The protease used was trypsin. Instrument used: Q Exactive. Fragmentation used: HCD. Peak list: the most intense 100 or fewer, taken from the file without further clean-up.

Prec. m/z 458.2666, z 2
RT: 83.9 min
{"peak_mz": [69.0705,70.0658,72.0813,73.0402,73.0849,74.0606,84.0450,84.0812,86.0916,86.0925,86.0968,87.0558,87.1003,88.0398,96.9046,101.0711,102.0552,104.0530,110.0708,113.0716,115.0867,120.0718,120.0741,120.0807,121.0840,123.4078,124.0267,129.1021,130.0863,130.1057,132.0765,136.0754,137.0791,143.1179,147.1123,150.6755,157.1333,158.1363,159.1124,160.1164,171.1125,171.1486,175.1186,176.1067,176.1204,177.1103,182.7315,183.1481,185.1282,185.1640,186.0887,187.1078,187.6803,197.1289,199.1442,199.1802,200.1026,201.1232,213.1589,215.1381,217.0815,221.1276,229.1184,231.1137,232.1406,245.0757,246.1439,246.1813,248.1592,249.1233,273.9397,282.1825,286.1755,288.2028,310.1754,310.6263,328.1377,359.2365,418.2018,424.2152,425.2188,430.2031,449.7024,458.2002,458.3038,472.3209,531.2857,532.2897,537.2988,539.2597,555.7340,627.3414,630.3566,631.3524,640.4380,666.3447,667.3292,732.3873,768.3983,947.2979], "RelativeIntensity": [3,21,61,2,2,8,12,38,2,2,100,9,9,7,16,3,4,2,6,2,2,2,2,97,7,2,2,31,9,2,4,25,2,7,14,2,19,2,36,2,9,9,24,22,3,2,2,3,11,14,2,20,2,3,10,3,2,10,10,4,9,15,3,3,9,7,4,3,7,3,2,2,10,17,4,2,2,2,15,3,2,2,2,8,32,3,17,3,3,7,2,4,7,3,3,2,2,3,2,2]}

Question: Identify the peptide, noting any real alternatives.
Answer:
* SVVVLGEGR	0.98

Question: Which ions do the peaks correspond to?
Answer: L/I immonium (86.10) | V immonium (72.08) | a2 (159.11) | y1 (175.12) | b2 (187.11) | y5 (531.29) | y4 (418.20) | E-H2O immonium (84.05) | b3 (286.18) | y2 (232.14) | L/I immonium M+1 (87.10) | y6 (630.36) | E immonium (102.06) | y5 M+1 (532.29) | y1 M+1 (176.12) | a2 M+1 (160.12) | V immonium M+1 (73.08)